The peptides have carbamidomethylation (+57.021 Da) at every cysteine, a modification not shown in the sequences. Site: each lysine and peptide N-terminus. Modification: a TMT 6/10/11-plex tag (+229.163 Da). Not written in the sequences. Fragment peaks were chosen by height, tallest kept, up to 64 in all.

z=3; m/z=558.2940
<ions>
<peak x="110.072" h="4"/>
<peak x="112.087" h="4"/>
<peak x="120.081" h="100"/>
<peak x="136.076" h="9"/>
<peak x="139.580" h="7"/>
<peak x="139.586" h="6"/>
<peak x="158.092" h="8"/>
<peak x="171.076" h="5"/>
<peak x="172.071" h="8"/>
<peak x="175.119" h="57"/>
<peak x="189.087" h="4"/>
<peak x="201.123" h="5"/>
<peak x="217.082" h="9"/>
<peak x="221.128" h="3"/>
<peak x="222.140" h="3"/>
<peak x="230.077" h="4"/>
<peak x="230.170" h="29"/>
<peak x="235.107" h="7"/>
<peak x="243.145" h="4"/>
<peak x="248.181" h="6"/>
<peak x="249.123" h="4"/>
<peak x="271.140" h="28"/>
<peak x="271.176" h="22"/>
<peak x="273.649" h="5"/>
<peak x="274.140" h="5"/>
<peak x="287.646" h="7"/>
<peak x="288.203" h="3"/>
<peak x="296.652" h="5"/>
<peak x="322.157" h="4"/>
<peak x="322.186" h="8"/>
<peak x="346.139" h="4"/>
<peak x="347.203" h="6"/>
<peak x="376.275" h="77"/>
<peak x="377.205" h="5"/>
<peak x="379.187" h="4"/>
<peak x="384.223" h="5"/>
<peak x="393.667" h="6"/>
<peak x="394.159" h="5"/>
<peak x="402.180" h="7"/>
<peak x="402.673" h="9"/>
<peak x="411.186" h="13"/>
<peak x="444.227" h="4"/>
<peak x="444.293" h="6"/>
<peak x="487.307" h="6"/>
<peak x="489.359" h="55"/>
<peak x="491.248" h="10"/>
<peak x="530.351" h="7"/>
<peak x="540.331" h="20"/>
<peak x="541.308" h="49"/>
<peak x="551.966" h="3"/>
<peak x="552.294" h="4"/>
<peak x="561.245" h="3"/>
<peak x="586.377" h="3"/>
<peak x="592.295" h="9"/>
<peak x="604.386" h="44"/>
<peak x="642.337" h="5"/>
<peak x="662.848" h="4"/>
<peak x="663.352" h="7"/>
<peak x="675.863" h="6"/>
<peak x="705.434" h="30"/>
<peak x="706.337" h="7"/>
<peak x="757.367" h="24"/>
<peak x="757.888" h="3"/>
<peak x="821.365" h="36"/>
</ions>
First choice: M(+15.99)NTNDFTDLK (prob. 0.99)
Share of listed intensity explained: 53%
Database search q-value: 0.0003
Stretches of unproven order: none
Ion assignments: [(376.275, "y1"), (489.359, "y2"), (604.386, "y3"), (705.434, "y4"), (377.205, "b1"), (491.248, "b2"), (592.295, "b3"), (706.337, "b4"), (821.365, "b5"), (586.377, "y3-H2O"), (642.337, "b4-CH4SO"), (757.367, "b5-CH4SO"), (189.087, "internal TD-CO"), (217.082, "internal TD"), (221.128, "internal FT-CO"), (230.077, "internal ND"), (249.123, "internal FT"), (120.081, "Imm-F"), (230.170, "cleaved tag")]

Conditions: The sample was prepared from Oceanidesulfovibrio marinus. Sample conditions: run type: fraction series; strain: CS1; material: cells. The peptides come from proteins digested with trypsin. The measurements used Q Exactive Plus as the mass spectrometer and HCD for fragmentation.